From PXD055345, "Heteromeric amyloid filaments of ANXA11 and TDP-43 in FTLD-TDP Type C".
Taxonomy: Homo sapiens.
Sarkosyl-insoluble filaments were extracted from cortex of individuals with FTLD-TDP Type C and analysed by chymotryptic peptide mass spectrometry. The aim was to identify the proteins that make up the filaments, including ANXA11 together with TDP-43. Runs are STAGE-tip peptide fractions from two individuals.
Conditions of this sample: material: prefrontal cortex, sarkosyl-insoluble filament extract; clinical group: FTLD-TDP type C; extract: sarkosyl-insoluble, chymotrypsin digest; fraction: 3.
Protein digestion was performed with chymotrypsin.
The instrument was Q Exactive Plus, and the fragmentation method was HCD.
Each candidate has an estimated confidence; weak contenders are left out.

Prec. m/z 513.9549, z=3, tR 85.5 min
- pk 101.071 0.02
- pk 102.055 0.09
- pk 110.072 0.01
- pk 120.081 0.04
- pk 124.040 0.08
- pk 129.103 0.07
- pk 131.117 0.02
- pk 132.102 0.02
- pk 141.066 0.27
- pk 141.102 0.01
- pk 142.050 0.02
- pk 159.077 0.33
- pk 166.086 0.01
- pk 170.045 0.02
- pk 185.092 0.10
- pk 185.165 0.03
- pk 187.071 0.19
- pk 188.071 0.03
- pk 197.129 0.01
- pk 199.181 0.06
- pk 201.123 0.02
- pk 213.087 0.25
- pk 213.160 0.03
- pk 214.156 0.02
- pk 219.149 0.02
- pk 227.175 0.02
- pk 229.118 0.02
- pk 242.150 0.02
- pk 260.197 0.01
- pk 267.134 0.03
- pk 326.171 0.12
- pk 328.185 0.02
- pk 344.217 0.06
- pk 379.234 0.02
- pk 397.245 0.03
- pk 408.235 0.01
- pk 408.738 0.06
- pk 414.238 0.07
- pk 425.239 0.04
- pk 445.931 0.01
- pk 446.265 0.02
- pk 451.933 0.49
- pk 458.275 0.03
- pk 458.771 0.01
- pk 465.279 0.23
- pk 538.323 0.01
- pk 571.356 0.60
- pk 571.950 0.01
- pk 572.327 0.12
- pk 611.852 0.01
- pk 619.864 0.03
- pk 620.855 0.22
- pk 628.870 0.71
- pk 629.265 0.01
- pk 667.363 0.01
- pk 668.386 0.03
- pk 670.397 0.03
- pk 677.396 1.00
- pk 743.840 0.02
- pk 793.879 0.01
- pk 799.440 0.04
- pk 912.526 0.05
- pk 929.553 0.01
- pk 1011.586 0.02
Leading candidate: GEPDLVLEVSGRRL
Estimated confidence: 0.99
Modified residues: none | Molecular formula: C66H114N20O22 | Precursor mass error: +0.8 ppm | Bonds covered: 7 of 13 | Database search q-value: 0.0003 | Observed mass: 1538.843 Da | Residues the ladder does not order: G1-E2, L5-V6, V9-R13
Fragment assignments: 132.10: y1, 344.22: y6^2+, 408.74: y7^2+, 929.55: y8, 465.28: y8^2+, 571.36: y10^2+, 628.87: y11^2+, 677.40: y12^2+, 451.93: y12^3+, 187.07: b2, 670.40: y6-NH3, 799.44: y7-NH3, 912.53: y8-NH3, 1011.59: y9-NH3, 619.86: y11-H2O^2+, 668.39: y12-H2O^2+, 159.08: a2, 185.09: int. PD-CO, 185.17: int. LV-CO, 201.12: int. DL-CO, 213.09: int. PD, 213.16: int. LV, 229.12: int. DL, 326.17: int. PDL, 328.19: int. DLV, 425.24: int. PDLV, 538.32: int. PDLVL, 667.36: int. PDLVLE, 102.06: E immonium